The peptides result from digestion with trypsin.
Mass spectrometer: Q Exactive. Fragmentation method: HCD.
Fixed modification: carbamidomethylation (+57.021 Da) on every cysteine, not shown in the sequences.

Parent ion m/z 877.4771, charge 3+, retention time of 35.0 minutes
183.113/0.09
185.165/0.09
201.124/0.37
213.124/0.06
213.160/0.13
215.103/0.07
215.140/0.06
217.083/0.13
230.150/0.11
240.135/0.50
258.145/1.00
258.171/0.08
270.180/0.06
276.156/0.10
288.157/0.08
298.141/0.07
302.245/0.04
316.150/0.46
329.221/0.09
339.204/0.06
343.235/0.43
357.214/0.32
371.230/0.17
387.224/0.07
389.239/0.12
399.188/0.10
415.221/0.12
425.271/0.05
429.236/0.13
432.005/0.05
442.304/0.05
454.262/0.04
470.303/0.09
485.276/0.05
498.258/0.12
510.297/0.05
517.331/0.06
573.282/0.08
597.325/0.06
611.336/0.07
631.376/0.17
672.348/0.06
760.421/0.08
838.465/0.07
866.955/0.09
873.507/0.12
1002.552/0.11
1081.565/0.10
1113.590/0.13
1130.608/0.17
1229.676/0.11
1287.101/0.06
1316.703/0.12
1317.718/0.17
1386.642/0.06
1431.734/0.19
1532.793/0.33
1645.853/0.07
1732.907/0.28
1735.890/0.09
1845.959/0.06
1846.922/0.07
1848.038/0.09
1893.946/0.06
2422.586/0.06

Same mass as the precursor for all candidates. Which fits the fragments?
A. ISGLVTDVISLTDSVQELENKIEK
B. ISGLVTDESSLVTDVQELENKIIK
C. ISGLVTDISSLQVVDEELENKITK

Result: A, ISGLVTDVISLTDSVQELENKIEK.

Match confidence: 0.99
Labelled peaks: {"y2 +EK": 276.16, "y3 +I": 389.24, "y4 +K": 517.33, "y5 +N": 631.38, "y6 +E": 760.42, "y7 +L": 873.51, "y8 +E": 1002.55, "y9 +Q": 1130.61, "y10 +V": 1229.68, "y11 +S": 1316.70, "y12 +D": 1431.73, "y13 +T": 1532.79, "y14 +L": 1645.85, "y15 +S": 1732.91, "y15++": 866.96, "y16 +I": 1845.96, "b2 +IS": 201.12, "b3 +G": 258.15, "b4 +L": 371.23, "b5 +V": 470.30, "y9-NH3": 1113.59, "b2-H2O": 183.11, "b3-H2O": 240.14, "a3": 230.15, "a4": 343.24, "a5": 442.30, "internal LV-CO": 185.17, "internal LV": 213.16, "internal DV": 215.10, "internal LT": 215.14, "internal TD": 217.08, "internal GLV": 270.18, "internal VTD-H2O": 298.14, "internal VTD": 316.15, "internal SGLV": 357.21, "internal VTDV": 415.22, "internal LVTD": 429.24, "y11 13C": 1317.72}